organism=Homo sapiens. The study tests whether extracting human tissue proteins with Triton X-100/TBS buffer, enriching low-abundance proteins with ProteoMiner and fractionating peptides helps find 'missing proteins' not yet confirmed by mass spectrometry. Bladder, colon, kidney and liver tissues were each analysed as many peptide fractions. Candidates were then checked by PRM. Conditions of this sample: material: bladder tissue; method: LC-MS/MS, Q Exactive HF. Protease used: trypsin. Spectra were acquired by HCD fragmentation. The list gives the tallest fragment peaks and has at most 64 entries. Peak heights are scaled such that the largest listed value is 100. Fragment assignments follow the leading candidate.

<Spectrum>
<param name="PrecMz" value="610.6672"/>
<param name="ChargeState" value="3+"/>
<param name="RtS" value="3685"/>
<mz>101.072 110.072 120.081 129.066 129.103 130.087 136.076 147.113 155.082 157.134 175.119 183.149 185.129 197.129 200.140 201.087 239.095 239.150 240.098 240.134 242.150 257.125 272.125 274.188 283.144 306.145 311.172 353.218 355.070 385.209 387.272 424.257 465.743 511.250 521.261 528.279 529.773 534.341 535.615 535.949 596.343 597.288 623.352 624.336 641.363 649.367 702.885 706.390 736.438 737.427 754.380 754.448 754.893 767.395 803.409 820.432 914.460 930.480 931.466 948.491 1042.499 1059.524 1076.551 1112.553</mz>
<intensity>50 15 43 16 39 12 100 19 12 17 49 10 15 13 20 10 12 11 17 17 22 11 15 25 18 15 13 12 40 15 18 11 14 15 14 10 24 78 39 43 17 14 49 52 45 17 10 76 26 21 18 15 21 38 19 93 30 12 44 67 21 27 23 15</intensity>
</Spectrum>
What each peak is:
y1: 175.119
y2: 274.188
y3: 387.272
y4: 534.341
y5: 649.367
y6: 706.390
y7: 820.432
y8: 948.491
y9: 1076.551
b5: 528.279
b6: 641.363
b7: 754.448
y7-NH3: 803.409
y8-H2O: 930.480
y8-NH3: 931.466
y8-H2O++: 465.743
y9-NH3: 1059.524
y9-H2O++: 529.773
b2-H2O: 239.150
b2-NH3: 240.134
b3-NH3: 311.172
b5-NH3: 511.250
b6-H2O: 623.352
b6-NH3: 624.336
b7-H2O: 736.438
b7-NH3: 737.427
a1: 101.072
internal AL-CO: 157.134
internal AL: 185.129
internal KA: 200.140
internal AE: 201.087
internal LQ: 242.150
internal QQ: 257.125
internal AEA: 272.125
internal AEAL: 385.209
immonium F: 120.081
Candidate peptides:
  QKAEALLQQNGDFLVR - 0.99
PTMs: none; Formula: C80H132N24O25; Monoisotopic mass: 1828.9795 Da; Error: +0.1 ppm; Source protein: SH2 domain-containing protein 3A (SH2D3A, Q9BRG2); Protein's organism: Homo sapiens; Neutral mass: 1828.980 Da